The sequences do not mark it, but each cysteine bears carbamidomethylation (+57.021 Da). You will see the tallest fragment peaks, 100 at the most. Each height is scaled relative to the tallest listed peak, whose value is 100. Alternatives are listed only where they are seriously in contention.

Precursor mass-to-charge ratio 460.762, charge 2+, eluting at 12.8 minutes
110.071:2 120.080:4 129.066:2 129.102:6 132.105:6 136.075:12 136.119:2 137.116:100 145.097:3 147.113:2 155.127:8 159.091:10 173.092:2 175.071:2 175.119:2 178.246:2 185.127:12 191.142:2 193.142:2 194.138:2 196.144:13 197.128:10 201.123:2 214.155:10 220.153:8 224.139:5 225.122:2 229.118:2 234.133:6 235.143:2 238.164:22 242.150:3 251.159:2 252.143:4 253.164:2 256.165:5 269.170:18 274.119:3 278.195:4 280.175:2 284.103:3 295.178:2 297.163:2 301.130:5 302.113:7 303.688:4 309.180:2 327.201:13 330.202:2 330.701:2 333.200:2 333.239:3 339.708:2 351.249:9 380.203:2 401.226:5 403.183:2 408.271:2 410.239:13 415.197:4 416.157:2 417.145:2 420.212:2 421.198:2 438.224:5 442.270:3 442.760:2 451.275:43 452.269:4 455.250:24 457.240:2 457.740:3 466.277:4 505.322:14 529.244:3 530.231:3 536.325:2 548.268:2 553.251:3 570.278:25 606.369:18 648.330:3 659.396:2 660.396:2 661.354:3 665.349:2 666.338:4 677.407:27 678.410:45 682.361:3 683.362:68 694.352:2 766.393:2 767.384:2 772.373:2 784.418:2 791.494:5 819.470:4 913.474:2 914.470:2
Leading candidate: TK(+8)IDWNK(+8)
Match confidence: secure
Molecular formula: C29[13C]12H65N7[15N]4O12; Bonds covered: 6 of 6; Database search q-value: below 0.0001; Precursor neutral mass: 919.509 Da
Peak annotations: {"y1": 155.127, "y2": 269.170, "y3": 455.250, "y4": 570.278, "y5": 683.362, "y6": 819.470, "y6(2+)": 410.239, "b2": 238.164, "b3": 351.249, "b4": 466.277, "b6": 766.393, "y1-18": 137.116, "y2-18": 251.159, "y2-17": 252.143, "y3-17": 438.224, "y4-17": 553.251, "y5-18": 665.349, "y5-17": 666.338, "b2-18": 220.153, "b3-18": 333.239, "int. IDW": 415.197, "int. DWN": 416.157, "int. IDWN": 529.244, "imm. W": 159.091}

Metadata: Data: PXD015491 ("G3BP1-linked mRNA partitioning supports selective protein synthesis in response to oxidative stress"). The sample is from Homo sapiens. Sample details: strain: PC-3; material: cells; extract: streptavidin pull-down of APEX-biotinylated proteins; silac mix: light empty-vector APEX control and heavy APEX-G3BP1. The enzyme used for digestion was trypsin. Precursors were fragmented using HCD; instrument: Orbitrap Fusion Lumos.